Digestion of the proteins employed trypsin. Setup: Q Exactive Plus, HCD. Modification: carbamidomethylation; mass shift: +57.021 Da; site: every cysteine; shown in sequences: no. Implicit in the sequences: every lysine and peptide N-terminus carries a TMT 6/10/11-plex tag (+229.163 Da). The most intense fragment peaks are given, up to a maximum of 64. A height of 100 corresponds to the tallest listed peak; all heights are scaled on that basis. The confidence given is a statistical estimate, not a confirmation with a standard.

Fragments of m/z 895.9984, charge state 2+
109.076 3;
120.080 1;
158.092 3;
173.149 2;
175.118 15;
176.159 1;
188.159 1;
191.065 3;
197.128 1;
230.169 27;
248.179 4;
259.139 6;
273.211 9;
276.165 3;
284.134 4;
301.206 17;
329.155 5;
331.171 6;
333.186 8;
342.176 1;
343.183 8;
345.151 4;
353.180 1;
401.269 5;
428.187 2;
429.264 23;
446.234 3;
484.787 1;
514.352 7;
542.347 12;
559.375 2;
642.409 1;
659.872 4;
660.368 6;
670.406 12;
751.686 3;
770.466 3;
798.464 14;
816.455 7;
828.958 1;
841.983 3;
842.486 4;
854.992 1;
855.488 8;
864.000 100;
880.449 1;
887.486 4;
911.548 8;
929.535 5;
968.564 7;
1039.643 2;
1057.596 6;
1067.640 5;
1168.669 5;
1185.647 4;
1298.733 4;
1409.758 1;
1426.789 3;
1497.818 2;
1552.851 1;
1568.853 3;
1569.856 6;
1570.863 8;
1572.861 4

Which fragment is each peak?
| m/z | ion |
|---|---|
| 175.118 | y1 |
| 276.165 | y2 |
| 880.449 | y8 |
| 301.206 | b1 |
| 429.264 | b2 |
| 542.347 | b3 |
| 670.406 | b4 |
| 798.464 | b5 |
| 911.548 | b6 |
| 968.564 | b7 |
| 1067.640 | b8 |
| 158.092 | y1-NH3 |
| 259.139 | y2-NH3 |
| 446.234 | y4-CH4SO |
| 660.368 | y6-CH4SO |
| 816.455 | y8-CH4SO |
| 929.535 | y9-CH4SO |
| 1057.596 | y10-CH4SO |
| 1185.647 | y11-CH4SO |
| 1298.733 | y12-CH4SO |
| 1426.789 | y13-CH4SO |
| 1497.818 | b12-H2O |
| 273.211 | a1 |
| 401.269 | a2 |
| 514.352 | a3 |
| 642.409 | a4 |
| 770.466 | a5 |
| 1039.643 | a8 |
| 864.000 | precursor-CH4SO^2 |
| 887.486 | precursor-NH3^2 |
| 230.169 | whole tag |

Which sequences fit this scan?
AQLQQLGVTLSM[Oxidation]TR
Posterior probability: 0.99

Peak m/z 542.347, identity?
The peak at m/z 542.347 comes from b3, that is, the first 3 residues (AQL), charge 1+.

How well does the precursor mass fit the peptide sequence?
Compared with the calculated m/z (896.0034), the error amounts to -5.6 ppm.

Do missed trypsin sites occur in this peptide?
No site was missed.

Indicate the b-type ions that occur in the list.
b1, b2, b3, b4, b5, b6, b7 and b8.